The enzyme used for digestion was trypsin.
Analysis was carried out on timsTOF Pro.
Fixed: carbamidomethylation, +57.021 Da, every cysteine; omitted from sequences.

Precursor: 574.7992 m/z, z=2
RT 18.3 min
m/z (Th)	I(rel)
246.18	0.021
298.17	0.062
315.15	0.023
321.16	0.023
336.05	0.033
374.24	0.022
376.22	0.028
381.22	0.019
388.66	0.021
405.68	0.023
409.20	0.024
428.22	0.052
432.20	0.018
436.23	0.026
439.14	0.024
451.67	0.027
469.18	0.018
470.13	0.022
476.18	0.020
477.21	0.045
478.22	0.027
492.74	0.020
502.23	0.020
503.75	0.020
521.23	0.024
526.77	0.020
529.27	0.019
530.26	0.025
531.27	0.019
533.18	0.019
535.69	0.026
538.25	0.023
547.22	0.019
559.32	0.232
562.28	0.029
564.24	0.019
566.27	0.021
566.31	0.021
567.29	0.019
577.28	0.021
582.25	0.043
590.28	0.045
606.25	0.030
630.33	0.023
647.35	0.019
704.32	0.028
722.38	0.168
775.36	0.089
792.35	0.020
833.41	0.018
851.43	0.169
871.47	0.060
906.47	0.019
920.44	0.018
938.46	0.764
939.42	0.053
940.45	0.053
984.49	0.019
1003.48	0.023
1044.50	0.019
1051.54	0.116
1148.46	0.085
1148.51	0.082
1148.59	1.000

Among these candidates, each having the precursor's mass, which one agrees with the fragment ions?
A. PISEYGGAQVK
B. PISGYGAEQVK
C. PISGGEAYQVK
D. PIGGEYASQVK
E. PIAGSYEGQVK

PISEYGGAQVK, choice A.

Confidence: 0.99
Fragment ions:
246.18  y2+
374.24  y3+
559.32  y6+
722.38  y7+
851.43  y8+
938.46  y9+
1051.54  y10+
298.17  b3+
590.28  b5+
704.32  b7+
775.36  b8+
833.41  y8-H2O+
920.44  y9-H2O+
984.49  b10-H2O+
1148.59  prec+